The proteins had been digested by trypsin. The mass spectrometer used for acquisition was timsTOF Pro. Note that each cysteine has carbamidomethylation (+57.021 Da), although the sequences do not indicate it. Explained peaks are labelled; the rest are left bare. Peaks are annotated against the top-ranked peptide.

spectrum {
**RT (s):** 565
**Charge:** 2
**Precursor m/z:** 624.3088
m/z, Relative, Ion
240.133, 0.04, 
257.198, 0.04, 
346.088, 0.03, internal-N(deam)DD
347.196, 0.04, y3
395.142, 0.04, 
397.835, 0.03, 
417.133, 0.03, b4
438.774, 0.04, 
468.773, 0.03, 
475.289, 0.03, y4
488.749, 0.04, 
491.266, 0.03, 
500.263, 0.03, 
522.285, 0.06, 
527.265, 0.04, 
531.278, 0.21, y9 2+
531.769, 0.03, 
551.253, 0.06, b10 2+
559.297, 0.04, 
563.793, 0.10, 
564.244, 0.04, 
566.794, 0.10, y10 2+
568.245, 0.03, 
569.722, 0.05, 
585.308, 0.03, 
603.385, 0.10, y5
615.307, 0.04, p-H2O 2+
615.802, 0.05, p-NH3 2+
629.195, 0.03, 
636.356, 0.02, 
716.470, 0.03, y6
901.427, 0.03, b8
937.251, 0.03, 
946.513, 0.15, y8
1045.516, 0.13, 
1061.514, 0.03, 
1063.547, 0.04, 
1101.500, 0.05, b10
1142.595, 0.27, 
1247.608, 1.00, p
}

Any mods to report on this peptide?
Yes, as follows: deamidation on N3.

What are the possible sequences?
DAN(deam)DDLKKAEK
Estimated probability: 99%

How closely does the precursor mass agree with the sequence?
Expected m/z 624.3093; deviation -0.9 ppm.

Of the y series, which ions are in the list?
y3, y4, y5, y6, y8, y9 and y10.